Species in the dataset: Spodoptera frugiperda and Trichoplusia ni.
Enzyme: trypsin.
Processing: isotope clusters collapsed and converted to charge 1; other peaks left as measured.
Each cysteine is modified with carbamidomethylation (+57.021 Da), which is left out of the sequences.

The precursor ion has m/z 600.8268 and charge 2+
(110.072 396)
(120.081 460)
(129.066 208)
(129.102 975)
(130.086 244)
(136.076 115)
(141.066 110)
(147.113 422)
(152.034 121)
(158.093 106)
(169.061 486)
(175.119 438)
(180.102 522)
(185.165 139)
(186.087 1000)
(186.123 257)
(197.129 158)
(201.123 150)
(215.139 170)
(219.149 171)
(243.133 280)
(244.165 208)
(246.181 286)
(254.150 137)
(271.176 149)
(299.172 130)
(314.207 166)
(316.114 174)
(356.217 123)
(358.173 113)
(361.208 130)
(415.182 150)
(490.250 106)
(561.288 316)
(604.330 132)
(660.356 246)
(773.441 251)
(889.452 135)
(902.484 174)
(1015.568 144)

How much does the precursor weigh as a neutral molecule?
The neutral mass is 1199.639 Da, from (m/z − 1.00728) × 2.

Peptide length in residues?
Number of residues: 11.

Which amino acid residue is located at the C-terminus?
That is lysine (K).

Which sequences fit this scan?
{"GQLELVAEDVK": "99%"}

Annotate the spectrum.
y1 at 147.11, y2 at 246.18, y3 at 361.21, y4 at 490.25, y5 at 561.29, y6 at 660.36, y7 at 773.44, y8 at 902.48, y9 at 1015.57, b2 at 186.09, b3 at 299.17, y1-18 at 129.10, y1-17 at 130.09, b2-17 at 169.06, a2 at 158.09, a3 at 271.18, internal-LE-28 at 215.14, internal-LE at 243.13, internal-AED at 316.11, internal-LEL at 356.22, internal-VAED at 415.18

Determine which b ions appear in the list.
b2 and b3.

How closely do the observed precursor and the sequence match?
That is an error of -0.6 ppm, since the calculated m/z is 600.8272.

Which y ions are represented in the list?
y1, y2, y3, y4, y5, y6, y7, y8 and y9.

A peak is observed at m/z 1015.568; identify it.
The peak at m/z 1015.568 belongs to y9, i.e. the last 9 residues (LELVAEDVK), charge 1+.